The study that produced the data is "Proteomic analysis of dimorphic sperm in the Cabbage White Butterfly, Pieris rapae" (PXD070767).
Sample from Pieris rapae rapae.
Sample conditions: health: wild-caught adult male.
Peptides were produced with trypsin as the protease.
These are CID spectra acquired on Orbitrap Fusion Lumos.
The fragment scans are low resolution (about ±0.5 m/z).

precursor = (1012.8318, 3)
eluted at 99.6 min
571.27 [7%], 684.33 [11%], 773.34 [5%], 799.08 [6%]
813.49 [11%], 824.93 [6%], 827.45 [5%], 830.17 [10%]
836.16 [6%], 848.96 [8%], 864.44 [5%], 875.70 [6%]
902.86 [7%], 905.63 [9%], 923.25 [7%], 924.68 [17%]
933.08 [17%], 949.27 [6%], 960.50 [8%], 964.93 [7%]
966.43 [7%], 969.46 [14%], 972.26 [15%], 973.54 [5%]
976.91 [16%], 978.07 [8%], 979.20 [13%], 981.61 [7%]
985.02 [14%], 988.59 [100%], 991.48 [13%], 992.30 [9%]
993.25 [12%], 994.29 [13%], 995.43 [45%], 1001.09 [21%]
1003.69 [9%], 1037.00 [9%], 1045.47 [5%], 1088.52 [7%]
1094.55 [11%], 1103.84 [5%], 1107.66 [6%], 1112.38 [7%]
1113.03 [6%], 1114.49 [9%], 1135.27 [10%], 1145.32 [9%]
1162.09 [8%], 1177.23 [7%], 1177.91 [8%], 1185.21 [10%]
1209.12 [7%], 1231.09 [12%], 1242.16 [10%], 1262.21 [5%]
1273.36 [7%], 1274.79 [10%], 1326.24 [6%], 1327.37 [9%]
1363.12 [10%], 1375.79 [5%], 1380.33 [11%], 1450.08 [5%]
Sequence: ELAPEDLTEKFEMGANTFSIELGEPIR
Confidence: high
Modified residues: none; Elemental formula: C134H210N32O46S; Precursor mass error: -2.0 ppm; Intensity explained: 16%; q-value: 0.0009; Source protein: Uncharacterized protein (PIBRA_LOCUS8765, A0A9P0XEY5); Position in protein: 1071-1097; Precursor neutral mass: 3035.474 Da; Stretches of unproven order: E1-L7, T8-A15, N16-I20, E24-R27
Annotated peaks: 571.27: y5, 684.33: y6, 813.49: y7, 995.43: y9-H2O, 1003.69: b18-H2O 2+, 1135.27: y20 2+, 1177.23: b21 2+, 1262.21: b23 2+, 1375.79: y12